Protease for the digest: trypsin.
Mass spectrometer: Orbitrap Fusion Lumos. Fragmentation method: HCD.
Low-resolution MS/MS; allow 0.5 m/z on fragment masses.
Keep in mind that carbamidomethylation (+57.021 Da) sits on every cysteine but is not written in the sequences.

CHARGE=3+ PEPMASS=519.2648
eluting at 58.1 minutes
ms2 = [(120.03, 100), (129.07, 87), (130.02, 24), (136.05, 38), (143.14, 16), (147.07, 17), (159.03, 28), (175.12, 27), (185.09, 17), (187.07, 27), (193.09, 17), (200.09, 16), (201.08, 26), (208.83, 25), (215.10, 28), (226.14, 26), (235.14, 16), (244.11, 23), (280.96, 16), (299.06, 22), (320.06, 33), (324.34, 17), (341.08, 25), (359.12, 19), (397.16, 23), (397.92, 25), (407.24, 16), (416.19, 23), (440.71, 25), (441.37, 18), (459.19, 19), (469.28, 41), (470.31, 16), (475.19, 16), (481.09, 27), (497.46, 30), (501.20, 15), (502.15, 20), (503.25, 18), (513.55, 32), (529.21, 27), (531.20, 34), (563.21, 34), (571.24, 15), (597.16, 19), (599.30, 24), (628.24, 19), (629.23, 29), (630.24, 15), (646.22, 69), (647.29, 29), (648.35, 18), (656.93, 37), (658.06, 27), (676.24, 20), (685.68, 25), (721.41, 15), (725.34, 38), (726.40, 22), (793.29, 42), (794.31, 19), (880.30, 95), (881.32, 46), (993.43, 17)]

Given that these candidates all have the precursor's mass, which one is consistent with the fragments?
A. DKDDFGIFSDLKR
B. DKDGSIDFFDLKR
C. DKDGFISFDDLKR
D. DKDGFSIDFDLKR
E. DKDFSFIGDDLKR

The answer is DKDGFISFDDLKR, option C.

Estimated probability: 99%
Explained peaks: 175.12 y1, 416.19 y3, 531.20 y4, 646.22 y5, 793.29 y6, 397.16 y6(2+), 880.30 y7, 440.71 y7(2+), 993.43 y8, 497.46 y8(2+), 599.30 y10(2+), 656.93 y11(2+), 244.11 b2, 359.12 b3, 563.21 b5, 676.24 b6, 628.24 y5-18, 629.23 y5-17, 341.08 b3-18, 571.24 y9(2+) or b10(2+), 120.03 immonium F, 630.24 y5-17+i, 647.29 y5+i, 794.31 y6+i, 881.32 y7+i